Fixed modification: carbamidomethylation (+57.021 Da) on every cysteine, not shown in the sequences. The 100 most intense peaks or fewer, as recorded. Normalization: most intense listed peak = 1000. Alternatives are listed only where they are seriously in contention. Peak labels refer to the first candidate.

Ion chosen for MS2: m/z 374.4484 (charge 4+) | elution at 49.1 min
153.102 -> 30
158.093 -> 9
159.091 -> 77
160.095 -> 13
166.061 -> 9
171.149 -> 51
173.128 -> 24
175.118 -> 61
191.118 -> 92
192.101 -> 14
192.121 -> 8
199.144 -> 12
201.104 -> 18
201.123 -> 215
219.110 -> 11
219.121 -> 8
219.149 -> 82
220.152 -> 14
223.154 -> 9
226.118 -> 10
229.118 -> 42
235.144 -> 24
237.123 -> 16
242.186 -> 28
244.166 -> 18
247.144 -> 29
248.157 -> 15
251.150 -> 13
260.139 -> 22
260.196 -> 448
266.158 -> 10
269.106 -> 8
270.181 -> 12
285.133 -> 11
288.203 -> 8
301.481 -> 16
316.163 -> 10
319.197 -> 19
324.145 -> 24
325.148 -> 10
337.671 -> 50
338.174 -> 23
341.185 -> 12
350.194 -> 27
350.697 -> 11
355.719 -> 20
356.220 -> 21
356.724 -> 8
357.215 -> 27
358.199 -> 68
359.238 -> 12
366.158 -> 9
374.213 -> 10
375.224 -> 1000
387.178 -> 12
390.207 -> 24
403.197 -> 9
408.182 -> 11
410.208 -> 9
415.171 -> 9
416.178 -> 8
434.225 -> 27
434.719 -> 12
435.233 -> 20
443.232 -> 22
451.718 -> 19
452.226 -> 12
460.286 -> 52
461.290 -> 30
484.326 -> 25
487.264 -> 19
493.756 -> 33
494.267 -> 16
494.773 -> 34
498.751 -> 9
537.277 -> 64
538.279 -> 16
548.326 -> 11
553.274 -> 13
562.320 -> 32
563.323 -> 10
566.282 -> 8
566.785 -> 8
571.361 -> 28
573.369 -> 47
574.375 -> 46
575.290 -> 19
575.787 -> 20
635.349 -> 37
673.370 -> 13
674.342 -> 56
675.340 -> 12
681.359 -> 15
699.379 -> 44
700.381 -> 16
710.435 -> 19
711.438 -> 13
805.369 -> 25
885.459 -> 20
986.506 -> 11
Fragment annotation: 159.09 -> imm W; 160.10 -> imm W 13C; 219.15 -> a2; 220.15 -> a2 13C; 247.14 -> b2; 248.16 -> y2; 319.20 -> y3; 341.19 -> y6-H2O^2; 350.19 -> y6^2; 350.70 -> y6^2 13C; 434.23 -> y4; 434.72 -> y7-NH3^2; 443.23 -> y7^2; 493.76 -> y8^2; 562.32 -> y5; 563.32 -> y5 13C; 566.28 -> y9-H2O^2; 566.79 -> y9-H2O^2 13C; 575.29 -> y9^2; 575.79 -> y9^2 13C; 699.38 -> y6; 700.38 -> y6 13C; 885.46 -> y7; 986.51 -> y8
Peptide matches:
1) FVVYTWHKDATK (0.99)
PTMs: none | Elemental formula: C72H103N17O18 | Error: -1.5 ppm | Bond coverage: 9 of 11 | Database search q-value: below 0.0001

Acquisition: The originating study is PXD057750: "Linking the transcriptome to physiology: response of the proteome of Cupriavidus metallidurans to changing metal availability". Organism: Cupriavidus metallidurans CH34. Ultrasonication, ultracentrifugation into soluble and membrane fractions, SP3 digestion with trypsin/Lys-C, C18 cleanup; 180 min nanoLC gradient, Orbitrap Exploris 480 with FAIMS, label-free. Conditions of this sample: medium: Tris-buffered mineral salt medium with sodium gluconate. Protease: trypsin. Recorded with HCD fragmentation (instrument: Orbitrap Exploris 480).